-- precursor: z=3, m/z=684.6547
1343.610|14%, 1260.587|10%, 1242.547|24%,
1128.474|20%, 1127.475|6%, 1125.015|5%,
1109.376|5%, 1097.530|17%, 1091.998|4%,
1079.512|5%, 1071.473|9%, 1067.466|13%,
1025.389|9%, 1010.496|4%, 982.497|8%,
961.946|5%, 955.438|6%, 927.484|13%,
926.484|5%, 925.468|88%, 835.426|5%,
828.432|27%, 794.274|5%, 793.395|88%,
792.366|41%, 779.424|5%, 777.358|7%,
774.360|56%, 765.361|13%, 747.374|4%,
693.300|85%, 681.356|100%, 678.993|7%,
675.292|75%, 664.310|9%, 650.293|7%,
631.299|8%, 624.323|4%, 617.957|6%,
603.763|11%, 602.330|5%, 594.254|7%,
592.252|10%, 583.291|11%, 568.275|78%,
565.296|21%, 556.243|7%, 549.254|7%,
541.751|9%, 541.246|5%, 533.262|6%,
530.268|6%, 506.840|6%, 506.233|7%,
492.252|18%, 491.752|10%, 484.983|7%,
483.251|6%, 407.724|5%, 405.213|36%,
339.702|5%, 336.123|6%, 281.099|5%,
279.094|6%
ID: SHYGFTVYDGPFLYTER
ID confidence: 99%
Mods: none
Chemical formula: C97H130N22O28
Measured neutral mass: 2050.942 Da
Explained peaks: 405.213 [y3], 491.752 [y8²⁺], 568.275 [y4], 592.252 [b5], 603.763 [b11-H2O²⁺], 675.292 [b6-H2O], 681.356 [y5], 693.300 [b6], 774.360 [b7-H2O], 792.366 [b7], 828.432 [y6], 925.468 [y7], 955.438 [b8], 982.497 [y8], 1079.512 [y9-H2O], 1097.530 [y9], 1127.475 [b10], 1260.587 [y10]

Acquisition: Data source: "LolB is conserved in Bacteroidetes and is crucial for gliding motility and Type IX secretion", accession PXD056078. Sample: Flavobacterium johnsoniae. Outer membrane fractions of Flavobacterium johnsoniae wild type and lolA1 or lolB1 deletion strains grown in rich CYE medium were compared by label-free proteomics. The aim was to see which outer membrane proteins and lipoproteins, especially gliding and Type IX secretion components, depend on LolA1 and LolB1. Digested with trypsin. Run on timsTOF Pro.